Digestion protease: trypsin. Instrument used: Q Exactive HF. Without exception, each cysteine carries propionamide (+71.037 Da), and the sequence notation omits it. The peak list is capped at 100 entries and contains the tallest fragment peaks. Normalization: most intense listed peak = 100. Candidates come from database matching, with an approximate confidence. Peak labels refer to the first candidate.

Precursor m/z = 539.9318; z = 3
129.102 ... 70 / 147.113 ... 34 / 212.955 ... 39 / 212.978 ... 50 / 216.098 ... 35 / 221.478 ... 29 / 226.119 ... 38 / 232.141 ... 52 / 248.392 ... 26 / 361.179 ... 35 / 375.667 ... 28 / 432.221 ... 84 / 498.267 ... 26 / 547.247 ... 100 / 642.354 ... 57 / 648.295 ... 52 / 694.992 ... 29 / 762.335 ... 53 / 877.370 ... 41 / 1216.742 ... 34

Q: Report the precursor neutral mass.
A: It comes to 1616.774 Da, via (m/z − 1.00728) × 3.

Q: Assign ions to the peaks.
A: y2 +GR = 232.14; y3 +E = 361.18; y4 +A = 432.22; y5 +D = 547.25; y6 +T = 648.30; y7 +N = 762.34; y8 +D = 877.37; b6 = 642.35; internal-NT = 216.10

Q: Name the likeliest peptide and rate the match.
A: NGKTIQVDNTDAEGR (high)

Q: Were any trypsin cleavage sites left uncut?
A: 1, located after K3.

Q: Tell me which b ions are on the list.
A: b6.